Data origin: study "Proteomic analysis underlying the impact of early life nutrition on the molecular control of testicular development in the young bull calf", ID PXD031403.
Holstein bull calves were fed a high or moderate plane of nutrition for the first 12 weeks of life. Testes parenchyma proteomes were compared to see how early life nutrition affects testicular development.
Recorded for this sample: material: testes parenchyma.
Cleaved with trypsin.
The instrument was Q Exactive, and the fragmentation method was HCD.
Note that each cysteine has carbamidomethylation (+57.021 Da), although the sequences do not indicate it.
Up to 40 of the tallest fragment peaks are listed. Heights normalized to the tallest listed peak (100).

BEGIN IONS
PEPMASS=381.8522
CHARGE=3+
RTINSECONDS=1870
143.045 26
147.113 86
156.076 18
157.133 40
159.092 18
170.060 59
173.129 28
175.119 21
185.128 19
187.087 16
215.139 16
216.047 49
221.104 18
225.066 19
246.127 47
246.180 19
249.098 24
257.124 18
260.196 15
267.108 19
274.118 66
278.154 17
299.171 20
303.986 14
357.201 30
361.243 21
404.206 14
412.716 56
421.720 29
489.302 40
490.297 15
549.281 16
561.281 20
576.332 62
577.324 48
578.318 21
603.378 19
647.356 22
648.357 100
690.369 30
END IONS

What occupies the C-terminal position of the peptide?
Lysine, i.e. K.

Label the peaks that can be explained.
147.113 y1, 159.092 immonium W, 260.196 y2, 274.118 a2, 357.201 y6++, 361.243 y3, 412.716 y7-H2O++, 421.720 y7++, 489.302 y4, 576.332 y5

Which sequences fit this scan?
DWEHSQTLK
Estimated confidence: high

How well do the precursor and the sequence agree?
Computed m/z 381.8525, giving -0.8 ppm error.

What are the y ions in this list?
y1, y2, y3, y4, y5, y6 and y7.

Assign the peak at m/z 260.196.
The m/z 260.196 peak is y2, meaning the last 2 residues (LK), charge 1+.

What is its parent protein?
Macrophage scavenger receptor types I and II (MSR1, P21758), residues 257 to 265.